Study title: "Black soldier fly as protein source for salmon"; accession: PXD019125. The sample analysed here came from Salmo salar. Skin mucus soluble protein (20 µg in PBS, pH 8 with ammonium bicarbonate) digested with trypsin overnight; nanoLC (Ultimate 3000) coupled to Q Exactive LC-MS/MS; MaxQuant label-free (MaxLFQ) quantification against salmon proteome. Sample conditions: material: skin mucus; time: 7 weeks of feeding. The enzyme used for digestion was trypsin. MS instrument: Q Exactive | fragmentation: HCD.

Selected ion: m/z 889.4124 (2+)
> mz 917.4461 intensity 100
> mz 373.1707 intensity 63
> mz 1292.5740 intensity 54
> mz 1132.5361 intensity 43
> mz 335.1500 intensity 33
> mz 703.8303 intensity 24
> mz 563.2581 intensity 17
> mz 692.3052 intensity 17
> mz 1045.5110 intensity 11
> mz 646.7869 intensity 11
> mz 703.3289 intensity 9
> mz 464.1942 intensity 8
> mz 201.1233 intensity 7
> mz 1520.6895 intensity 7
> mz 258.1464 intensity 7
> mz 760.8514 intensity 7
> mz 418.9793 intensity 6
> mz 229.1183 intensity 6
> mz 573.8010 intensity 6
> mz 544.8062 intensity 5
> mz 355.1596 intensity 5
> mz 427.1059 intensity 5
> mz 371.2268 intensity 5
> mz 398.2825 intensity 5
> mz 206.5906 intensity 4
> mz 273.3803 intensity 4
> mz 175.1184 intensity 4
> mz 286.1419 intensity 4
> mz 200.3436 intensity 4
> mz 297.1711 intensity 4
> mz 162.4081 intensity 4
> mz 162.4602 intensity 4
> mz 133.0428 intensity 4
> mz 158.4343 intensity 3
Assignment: SGIDIC(+57.02)SQPKEVEC(+57.02)R
ID confidence: secure, 99%
Modified residues: carbamidomethylation on C6 and carbamidomethylation on C14
Precursor error: -1.8 ppm
Bond coverage: 11 of 14
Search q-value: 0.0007
Precursor neutral mass: 1776.810 Da
Fragment annotation: immonium C(cam) = 133.0428, y(1) = 175.1184, internal ID-CO = 201.1233, internal ID = 229.1183, b(3) = 258.1464, internal GID = 286.1419, y(2) = 335.1500, b(4)-H2O = 355.1596, b(4) = 373.1707, y(3) = 464.1942, y(4) = 563.2581, y(10)^2+ = 646.7869, y(5) = 692.3052, y(11)^2+ = 703.3289, y(12)^2+ = 760.8514, y(7) = 917.4461, y(8) = 1045.5110, y(9) = 1132.5361, y(10) = 1292.5740, y(12) = 1520.6895